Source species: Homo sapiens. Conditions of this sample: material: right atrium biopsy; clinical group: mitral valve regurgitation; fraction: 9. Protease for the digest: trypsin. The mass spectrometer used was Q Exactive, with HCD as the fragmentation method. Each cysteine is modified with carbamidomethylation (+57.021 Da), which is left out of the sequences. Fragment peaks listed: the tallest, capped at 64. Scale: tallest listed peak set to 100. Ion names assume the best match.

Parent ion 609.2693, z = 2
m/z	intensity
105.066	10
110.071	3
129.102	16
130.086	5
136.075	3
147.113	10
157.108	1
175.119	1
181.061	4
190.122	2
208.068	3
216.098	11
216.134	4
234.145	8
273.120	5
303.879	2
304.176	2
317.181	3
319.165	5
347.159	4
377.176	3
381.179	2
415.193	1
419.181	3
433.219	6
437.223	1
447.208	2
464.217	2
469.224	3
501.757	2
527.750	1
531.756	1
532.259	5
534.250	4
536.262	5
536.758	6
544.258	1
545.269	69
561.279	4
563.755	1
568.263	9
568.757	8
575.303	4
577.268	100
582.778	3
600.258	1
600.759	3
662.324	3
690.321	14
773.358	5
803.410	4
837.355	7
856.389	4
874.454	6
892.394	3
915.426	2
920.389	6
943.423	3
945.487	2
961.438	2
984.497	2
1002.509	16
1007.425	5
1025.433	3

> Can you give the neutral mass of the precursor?
Multiplying (m/z − 1.00728) by 2 gives a neutral mass of 1216.524 Da.

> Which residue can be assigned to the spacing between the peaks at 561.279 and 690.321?
The observed gap, 129.042, agrees with the residue mass of glutamate (E), 129.043.

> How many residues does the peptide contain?
The peptide is 9 residues long.

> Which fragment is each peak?
- 147.113: y1 +K
- 234.145: y2 +S
- 381.179: y3 +M(ox)
- 304.176: b2 +RF
- 433.219: b3 +E
- 561.279: b4 +Q
- 690.321: b5 +E
- 837.355: b6 +M(ox)
- 419.181: b6 2+
- 129.102: y1-H2O
- 130.086: y1-NH3
- 216.134: y2-H2O
- 317.181: y3-CH4SO
- 464.217: y4-CH4SO
- 773.358: b6-CH4SO
- 920.389: b7-CH4SO
- 1007.425: b8-CH4SO
- 662.324: a5
- 577.268: parent-CH4SO 2+
- 600.258: parent-H2O 2+
- 600.759: parent-NH3 2+

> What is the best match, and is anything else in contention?
1) RFEQEM(ox)M(ox)SK, 99%

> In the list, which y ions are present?
y1, y2 and y3.

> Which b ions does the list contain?
b2, b3, b4, b5 and b6.